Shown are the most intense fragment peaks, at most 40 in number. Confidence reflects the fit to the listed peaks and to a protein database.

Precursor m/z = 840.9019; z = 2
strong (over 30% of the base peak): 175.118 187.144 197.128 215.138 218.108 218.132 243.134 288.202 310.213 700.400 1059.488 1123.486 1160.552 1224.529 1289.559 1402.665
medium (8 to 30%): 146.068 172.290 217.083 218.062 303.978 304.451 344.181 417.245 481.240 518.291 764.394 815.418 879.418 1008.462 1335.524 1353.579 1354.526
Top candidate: ITLETDEDM[Oxidation]VTEIR (99%)
Elemental formula: C69H117N17O29S; Calculated monoisotopic mass: 1679.7924 Da; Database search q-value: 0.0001; Taxon: Homo sapiens; Measured neutral mass: 1679.789 Da
Annotation: 175.118 -> y_1, 288.202 -> y_2, 417.245 -> y_3, 518.291 -> y_4, 764.394 -> y_6, 879.418 -> y_7, 1008.462 -> y_8, 1123.486 -> y_9, 1224.529 -> y_10, 1353.579 -> y_11, 215.138 -> b_2, 700.400 -> y_6-CH4SO, 815.418 -> y_7-CH4SO, 1059.488 -> y_9-CH4SO, 1402.665 -> y_12-CH4SO, 197.128 -> b_2-H2O, 310.213 -> b_3-H2O, 187.144 -> a_2, 243.134 -> int LE, 344.181 -> int TLE

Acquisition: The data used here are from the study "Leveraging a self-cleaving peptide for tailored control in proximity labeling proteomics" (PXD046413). Species of origin: Homo sapiens. Sample details: material: cells; extract: streptavidin pull-down of biotinylated proteins. Cleaved with trypsin. The mass spectrometer used for acquisition was Q Exactive HF. Charge deconvolution was applied to those fragments whose charge was readable.